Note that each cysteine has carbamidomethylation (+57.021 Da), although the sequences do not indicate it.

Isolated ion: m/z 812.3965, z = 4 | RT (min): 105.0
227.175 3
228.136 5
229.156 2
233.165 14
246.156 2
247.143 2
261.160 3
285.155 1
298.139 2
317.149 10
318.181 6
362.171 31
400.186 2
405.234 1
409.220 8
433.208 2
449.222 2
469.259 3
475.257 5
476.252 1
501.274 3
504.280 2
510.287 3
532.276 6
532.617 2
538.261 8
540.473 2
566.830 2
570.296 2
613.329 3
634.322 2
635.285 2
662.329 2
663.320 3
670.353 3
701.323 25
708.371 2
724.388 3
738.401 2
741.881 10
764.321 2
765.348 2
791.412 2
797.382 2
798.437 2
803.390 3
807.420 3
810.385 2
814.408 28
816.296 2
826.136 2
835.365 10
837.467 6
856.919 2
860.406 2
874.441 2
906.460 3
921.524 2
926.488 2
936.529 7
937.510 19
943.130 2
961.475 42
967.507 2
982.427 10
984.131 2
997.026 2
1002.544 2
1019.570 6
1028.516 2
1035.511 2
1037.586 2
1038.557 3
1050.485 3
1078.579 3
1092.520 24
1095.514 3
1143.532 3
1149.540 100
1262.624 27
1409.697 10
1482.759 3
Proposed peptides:
1. VESKDVCKNYAEAKDVFLGMFLYEYAR at M+1 | 0.85
Elemental formula: C147H221N35O44S2
Theoretical neutral mass: 3244.5573 Da
Share of listed intensity explained: 63%
Backbone bonds with an ion: 10 of 26
Observed mass: 3245.557 Da (M+1 peak)
Interpreted peaks: y9 (1149.540), y7 (961.475), int. DVF (362.171), y6 (814.408), y10 (1262.624), y5 (701.323), y8 (1092.520), int. FL-28 (233.165), y11 (1409.697), y4 (538.261), y3 (409.220), int. FLG (318.181), int. DVFL (475.257), int. FL (261.160), b3-18 (298.139), y6-17 (797.382), int. VF (247.143), b15-18^2+ (860.406), int. FLGM (449.222), y2 (246.156)

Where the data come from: Species of origin: Homo sapiens. The sample: material: lung tissue; clinical group: adjacent non-malignant lung tissue; method: nanoLC-MS/MS, Q Exactive Plus, data-dependent, label-free. Frag. method: HCD.